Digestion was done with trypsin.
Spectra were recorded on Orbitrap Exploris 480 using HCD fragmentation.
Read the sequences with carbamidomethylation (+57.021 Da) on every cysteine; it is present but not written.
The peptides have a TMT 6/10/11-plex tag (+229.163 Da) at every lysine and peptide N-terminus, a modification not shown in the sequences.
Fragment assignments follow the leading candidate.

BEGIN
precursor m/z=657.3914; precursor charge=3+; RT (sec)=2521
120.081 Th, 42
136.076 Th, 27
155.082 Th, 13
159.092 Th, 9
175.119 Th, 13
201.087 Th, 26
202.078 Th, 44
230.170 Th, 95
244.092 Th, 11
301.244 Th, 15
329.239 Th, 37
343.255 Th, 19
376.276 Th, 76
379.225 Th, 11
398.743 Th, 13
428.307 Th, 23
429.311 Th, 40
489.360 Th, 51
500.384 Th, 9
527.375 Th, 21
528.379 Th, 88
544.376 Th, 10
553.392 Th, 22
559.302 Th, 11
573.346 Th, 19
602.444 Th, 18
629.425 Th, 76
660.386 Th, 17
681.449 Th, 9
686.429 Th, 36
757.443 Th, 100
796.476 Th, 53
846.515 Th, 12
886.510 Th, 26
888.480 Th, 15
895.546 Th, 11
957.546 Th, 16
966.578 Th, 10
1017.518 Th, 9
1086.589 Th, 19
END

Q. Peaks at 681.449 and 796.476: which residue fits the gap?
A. The spacing of 115.027 matches aspartate (D), whose residue mass is 115.027.

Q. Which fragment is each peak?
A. 230.170 [whole tag]; 343.255 [b1+]; 376.276 [y1+]; 489.360 [y2+]; 553.392 [b3+]; 602.444 [y3+]; 681.449 [b4+]; 796.476 [b5+]; 846.515 [y5+]; 895.546 [b6+]; 966.578 [b7+]

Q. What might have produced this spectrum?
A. LPIQDVASADELLK
How sure: 99%
Other contenders: none close

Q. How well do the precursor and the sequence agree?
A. Error in ppm: +1.1 (calculated m/z 657.3907).

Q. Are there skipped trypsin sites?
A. No missed cleavages.